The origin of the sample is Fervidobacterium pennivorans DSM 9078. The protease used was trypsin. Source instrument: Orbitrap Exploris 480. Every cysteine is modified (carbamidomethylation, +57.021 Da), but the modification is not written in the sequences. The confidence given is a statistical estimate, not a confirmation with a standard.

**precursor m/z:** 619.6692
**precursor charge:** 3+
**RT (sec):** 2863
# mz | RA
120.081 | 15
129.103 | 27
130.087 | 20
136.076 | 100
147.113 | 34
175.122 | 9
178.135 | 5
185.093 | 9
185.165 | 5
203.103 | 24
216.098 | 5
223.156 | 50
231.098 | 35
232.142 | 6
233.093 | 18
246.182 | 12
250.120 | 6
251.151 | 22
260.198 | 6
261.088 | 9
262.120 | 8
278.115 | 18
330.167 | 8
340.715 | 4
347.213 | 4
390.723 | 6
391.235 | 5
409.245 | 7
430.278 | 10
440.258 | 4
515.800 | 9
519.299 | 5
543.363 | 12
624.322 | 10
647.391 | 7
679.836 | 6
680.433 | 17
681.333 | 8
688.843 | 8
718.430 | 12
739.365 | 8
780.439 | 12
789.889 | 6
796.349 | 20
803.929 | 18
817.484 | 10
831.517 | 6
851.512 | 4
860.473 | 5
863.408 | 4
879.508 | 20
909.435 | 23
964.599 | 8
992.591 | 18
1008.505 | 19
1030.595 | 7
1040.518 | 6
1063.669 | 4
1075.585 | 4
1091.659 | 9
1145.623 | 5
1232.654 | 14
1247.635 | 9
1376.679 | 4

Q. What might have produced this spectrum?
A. HIGGFLSDGGVHHIAALR (confident)

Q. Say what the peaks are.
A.
F immonium: 120.081
y1: 175.122
a2: 223.156
b2: 251.151
internal GGF: 262.120
y6²⁺: 340.715
y7²⁺: 409.245
y4: 430.278
y10²⁺: 515.800
y5: 543.363
y16²⁺: 803.929
y7: 817.484
y17²⁺: 860.473
y10: 1030.595
b11: 1040.518
y11: 1145.623
y12: 1232.654